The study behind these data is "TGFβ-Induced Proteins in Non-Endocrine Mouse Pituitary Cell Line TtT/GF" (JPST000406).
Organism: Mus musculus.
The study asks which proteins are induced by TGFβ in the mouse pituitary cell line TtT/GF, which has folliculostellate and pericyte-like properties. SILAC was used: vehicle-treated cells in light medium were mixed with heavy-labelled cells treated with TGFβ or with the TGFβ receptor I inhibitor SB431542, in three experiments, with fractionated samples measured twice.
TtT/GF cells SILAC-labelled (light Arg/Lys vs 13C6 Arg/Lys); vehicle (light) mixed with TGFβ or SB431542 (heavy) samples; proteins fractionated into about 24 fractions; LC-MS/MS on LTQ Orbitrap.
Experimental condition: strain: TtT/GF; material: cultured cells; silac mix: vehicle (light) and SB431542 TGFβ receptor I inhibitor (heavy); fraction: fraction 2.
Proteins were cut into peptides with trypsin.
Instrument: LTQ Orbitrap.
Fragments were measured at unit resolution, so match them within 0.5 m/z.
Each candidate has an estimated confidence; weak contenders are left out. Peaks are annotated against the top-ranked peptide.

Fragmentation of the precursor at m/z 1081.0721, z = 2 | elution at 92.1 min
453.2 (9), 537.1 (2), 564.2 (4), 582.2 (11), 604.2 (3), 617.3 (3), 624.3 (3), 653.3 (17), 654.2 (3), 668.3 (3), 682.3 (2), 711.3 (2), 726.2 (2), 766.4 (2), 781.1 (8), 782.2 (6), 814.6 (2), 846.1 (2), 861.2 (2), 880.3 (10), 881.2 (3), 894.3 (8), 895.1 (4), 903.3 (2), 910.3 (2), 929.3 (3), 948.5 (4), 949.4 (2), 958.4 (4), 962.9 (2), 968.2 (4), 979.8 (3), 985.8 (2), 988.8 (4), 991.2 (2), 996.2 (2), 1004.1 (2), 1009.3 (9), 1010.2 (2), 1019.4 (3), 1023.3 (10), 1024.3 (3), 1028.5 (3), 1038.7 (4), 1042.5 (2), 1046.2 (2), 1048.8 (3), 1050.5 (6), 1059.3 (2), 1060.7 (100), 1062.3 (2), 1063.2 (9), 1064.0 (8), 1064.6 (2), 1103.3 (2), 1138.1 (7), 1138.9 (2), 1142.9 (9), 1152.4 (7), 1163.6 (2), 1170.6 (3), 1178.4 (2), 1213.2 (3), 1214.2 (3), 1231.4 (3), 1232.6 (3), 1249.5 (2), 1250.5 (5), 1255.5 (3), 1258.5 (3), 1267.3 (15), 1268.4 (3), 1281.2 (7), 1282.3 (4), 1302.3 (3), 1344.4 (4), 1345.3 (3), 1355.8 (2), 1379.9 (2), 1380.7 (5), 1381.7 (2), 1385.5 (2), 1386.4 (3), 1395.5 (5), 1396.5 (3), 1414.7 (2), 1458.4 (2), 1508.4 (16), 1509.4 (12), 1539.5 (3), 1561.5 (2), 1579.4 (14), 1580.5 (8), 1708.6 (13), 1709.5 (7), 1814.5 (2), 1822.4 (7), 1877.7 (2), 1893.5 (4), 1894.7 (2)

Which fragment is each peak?
y6 653.3; b14 1508.4; y11 1267.3; b15 1579.4; b16 1708.6; b14 iso1 1509.4; y5 582.2; y8 880.3; b10 1023.3; y4 453.2; y9 1009.3; b9 894.3; b15 iso1 1580.5; b8 781.1; b11 1152.4; b16 iso1 1709.5; y10 1138.1; b13 1395.5; b13 iso1 1396.5; y11 iso1 1268.4; y8 iso1 881.2; y9 iso1 1010.2; y9-H2O 991.2; b15-H2O 1561.5

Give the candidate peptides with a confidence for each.
#1 IAIAALEVLEEENLAENADK(+6) (confidence 99%)

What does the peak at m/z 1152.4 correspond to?
Peak m/z 1152.4 -> b11: the first 11 residues (IAIAALEVLEE), charge 1+.